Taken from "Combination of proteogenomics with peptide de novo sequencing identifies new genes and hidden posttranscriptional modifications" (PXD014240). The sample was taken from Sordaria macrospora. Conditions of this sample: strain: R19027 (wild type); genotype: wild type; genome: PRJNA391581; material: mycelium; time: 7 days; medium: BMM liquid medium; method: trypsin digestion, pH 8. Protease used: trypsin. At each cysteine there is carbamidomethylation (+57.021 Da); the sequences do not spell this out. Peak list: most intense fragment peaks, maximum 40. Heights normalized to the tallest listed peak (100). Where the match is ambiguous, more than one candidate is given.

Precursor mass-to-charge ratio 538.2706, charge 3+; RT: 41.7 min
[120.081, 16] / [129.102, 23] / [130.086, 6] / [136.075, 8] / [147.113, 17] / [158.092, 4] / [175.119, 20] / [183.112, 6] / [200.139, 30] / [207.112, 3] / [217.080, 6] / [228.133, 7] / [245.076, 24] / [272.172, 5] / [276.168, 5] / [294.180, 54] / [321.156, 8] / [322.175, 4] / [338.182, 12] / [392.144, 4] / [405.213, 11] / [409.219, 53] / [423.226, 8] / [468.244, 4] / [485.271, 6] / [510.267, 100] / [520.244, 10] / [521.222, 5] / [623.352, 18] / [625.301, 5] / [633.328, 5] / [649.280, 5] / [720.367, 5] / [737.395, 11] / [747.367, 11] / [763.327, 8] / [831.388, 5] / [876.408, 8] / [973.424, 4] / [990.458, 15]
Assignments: 175.119 y1; 338.182 y2; 409.219 y3; 510.267 y4; 623.352 y5; 737.395 y6; 228.133 b2; 485.271 b4; 747.367 b6; 876.408 b7; 990.458 b8; 158.092 y1-NH3; 321.156 y2-NH3; 720.367 y6-NH3; 468.244 b4-NH3; 973.424 b8-NH3; 200.139 a2; 217.080 internal DE-CO; 245.076 internal DE; 392.144 internal EFD; 405.213 internal KEF; 120.081 imm F; 136.075 imm Y
Top hit: NLKEFDENLTAYR
Est. probability: 99%
Alternatives: none
Monoisotopic mass: 1611.7893 Da; Explained intensity: 69%; Bond coverage: 9 of 12; Protein: Structural maintenance of chromosomes protein (SMACR_01999, A0A8S8ZS30); Protein positions: 757-769